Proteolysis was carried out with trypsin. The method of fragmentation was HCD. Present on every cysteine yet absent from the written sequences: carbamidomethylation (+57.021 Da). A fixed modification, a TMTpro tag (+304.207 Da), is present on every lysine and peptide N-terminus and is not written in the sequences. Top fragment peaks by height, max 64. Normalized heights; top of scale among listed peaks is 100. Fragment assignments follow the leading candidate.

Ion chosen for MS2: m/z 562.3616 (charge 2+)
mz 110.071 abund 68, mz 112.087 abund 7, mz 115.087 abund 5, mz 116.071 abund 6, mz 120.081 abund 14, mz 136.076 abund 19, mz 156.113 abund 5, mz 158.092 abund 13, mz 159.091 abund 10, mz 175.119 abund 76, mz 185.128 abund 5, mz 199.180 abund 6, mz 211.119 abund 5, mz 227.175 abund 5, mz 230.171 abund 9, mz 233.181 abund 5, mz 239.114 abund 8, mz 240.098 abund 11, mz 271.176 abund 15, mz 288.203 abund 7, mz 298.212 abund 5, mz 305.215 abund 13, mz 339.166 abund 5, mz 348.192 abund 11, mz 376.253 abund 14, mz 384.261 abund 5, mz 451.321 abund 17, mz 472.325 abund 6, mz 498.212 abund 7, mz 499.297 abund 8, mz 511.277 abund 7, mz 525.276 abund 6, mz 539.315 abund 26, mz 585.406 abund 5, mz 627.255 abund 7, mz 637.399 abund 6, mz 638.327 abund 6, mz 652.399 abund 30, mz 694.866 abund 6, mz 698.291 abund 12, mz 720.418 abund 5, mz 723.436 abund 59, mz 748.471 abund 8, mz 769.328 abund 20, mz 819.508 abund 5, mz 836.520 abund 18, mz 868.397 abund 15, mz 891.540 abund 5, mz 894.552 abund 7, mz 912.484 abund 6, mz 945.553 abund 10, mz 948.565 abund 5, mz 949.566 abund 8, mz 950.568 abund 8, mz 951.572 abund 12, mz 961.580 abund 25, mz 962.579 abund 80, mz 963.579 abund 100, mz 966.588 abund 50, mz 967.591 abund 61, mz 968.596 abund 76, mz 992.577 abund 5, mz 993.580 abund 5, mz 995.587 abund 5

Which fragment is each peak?
imm R-NH3 = 112.09, imm Y = 136.08, y_1-NH3 = 158.09, y_1 = 175.12, y_2-NH3 = 271.18, y_2 = 288.20, LAL internal = 298.21, whole tag = 305.22, YLA internal = 348.19, b_1 = 376.25, y_3-NH3 = 384.26, y_4 = 472.33, b_2 = 539.32, y_5 = 585.41, b_3 = 652.40, b_4 = 723.44, y_6 = 748.47, b_5 = 836.52

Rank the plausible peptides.
AYLALLR (prob. 99%)

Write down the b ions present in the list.
b1, b2, b3, b4 and b5.

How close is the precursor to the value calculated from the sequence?
m/z (calc) = 562.3616; error = +0.1 ppm.

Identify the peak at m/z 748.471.
At m/z 748.471 the ion is y_6, which denotes the last 6 residues (YLALLR), charge 1+.